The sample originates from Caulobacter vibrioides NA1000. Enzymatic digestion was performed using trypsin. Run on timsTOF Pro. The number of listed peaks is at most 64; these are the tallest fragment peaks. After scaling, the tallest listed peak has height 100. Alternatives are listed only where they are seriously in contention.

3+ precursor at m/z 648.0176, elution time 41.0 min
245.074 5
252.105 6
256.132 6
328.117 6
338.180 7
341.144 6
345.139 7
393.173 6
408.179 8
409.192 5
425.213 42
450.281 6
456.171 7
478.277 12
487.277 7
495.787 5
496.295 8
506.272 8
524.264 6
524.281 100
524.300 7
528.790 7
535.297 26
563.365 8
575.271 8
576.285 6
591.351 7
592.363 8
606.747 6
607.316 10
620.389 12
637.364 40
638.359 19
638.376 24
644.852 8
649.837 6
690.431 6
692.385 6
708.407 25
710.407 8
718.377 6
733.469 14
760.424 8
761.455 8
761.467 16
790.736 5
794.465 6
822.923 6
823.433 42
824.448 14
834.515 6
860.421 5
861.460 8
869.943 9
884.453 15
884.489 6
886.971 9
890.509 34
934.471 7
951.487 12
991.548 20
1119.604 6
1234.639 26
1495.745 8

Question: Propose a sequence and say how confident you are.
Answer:
1. GILNHLIETQDALVSYR	99%

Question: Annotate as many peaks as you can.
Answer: 338.180: y2+ | 345.139: int TQD | 425.213: y3+ | 478.277: int ILNH | 487.277: b9-H2O++ | 506.272: y4-H2O+ | 524.281: y4+ | 535.297: b5+ | 637.364: y5+ | 708.407: y6+ | 733.469: a7+ | 761.467: b7+ | 823.433: y7+ | 884.453: b16++ | 890.509: b8+ | 934.471: y8-NH3+ | 951.487: y8+ | 991.548: b9+ | 1119.604: b10+ | 1234.639: b11+

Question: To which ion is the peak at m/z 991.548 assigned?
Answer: The annotation at m/z 991.548 is b9+, which stands for the first 9 residues (GILNHLIET), charge 1+.

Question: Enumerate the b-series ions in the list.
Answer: b5, b7, b8, b9, b10, b11 and b16.

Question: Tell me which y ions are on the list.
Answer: y2, y3, y4, y5, y6, y7 and y8.